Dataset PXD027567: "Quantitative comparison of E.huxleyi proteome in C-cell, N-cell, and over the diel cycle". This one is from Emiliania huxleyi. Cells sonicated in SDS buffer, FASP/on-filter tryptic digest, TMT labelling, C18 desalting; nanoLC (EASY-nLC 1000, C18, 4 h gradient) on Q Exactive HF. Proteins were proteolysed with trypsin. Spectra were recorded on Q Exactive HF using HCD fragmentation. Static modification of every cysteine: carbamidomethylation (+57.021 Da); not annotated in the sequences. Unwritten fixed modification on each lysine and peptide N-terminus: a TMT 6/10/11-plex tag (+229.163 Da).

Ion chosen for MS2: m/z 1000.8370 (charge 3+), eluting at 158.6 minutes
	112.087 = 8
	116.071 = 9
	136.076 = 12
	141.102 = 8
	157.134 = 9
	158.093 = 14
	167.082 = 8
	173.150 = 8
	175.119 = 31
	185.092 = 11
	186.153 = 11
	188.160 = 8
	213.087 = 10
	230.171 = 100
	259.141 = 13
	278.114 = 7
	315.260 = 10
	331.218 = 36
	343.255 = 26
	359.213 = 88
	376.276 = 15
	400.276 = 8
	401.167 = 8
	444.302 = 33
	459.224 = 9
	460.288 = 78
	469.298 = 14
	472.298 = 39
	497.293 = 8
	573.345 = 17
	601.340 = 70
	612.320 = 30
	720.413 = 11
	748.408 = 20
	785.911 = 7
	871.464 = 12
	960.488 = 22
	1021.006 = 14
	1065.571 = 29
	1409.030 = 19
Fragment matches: 175.119 is y(1) +R, 460.288 is y(4) +AIT, 871.464 is y(9), 1065.571 is y(11) +PP, 1021.006 is y(20)^2, 359.213 is b(1) +E, 472.298 is b(2) +L, 601.340 is b(3) +E, 748.408 is b(4) +F, 960.488 is b(6) +PD, 158.093 is y(1)-NH3, 259.141 is y(2)-NH3, 331.218 is a(1), 444.302 is a(2), 573.345 is a(3), 720.413 is a(4), 167.082 is internal PS-H2O, 185.092 is internal PS, 213.087 is internal PD, 278.114 is internal YN, 401.167 is internal PSTD, 112.087 is imm. R-NH3, 136.076 is imm. Y, 230.171 is intact tag
Rank 1: ELEFPDAPSTDYNARPPPAGADAITR - probable, 90%
Modified residues: only the fixed ones
Elemental formula: C129[13C]4H203N34[15N]O44
Monoisotopic mass: 2999.4828 Da
Precursor error: +2.1 ppm
Intensity explained: 78%
Bonds covered: 9 of 25
Protein: Pyruvate dehydrogenase E1, alpha subunit (EHUX00137_LOCUS46395, R1B9S2)
Location: 418-443
Organism: Emiliania huxleyi
Measured neutral mass: 2999.489 Da